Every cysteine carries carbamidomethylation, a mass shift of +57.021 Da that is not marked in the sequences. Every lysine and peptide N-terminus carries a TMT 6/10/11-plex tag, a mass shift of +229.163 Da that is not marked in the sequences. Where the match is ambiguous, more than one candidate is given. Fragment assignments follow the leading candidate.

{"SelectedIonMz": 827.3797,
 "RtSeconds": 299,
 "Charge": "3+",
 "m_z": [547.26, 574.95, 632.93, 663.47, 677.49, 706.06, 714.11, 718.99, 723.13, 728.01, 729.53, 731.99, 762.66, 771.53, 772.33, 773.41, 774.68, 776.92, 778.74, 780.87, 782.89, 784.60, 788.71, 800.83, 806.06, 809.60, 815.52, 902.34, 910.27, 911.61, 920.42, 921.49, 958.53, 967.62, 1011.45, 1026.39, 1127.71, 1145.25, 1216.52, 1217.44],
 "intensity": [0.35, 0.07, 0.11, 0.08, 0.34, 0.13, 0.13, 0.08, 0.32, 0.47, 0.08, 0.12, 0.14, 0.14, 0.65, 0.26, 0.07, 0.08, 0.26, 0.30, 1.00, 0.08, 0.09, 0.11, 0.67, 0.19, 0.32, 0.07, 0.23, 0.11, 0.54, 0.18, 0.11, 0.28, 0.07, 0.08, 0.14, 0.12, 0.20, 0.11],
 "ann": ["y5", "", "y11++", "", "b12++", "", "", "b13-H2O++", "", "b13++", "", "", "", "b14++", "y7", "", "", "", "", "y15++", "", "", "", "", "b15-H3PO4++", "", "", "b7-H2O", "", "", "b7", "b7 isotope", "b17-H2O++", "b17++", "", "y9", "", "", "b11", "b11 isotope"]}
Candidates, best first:
1. SSQTGTEPGAAHTSS[Phospho]PQPSTSR (fairly confident, 85%)
2. SSQTGTEPGAAHTS[Phospho]SPQPSTSR (doubtful, 5%)
PTMs: phosphorylation on S15 | Formula: C94[13C]4H160N30[15N]O42P | Error: -0.3 ppm | From protein: Activating molecule in BECN1-regulated autophagy protein 1 (AMBRA1, Q9C0C7) | Location: 1191-1212 | Precursor neutral mass: 2479.117 Da

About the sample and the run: The biological source of the sample is Homo sapiens. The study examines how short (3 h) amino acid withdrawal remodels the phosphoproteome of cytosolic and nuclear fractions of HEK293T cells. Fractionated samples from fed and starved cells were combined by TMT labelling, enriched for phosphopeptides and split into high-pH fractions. Conditions of this sample: strain: HEK293T; material: cells; extract: phosphopeptide enrichment (Fe-NTA); fraction: 5. The protease used was trypsin. Instrument = Orbitrap Fusion Lumos; fragmentation = CID. Fragment m/z values are accurate only to about 0.5.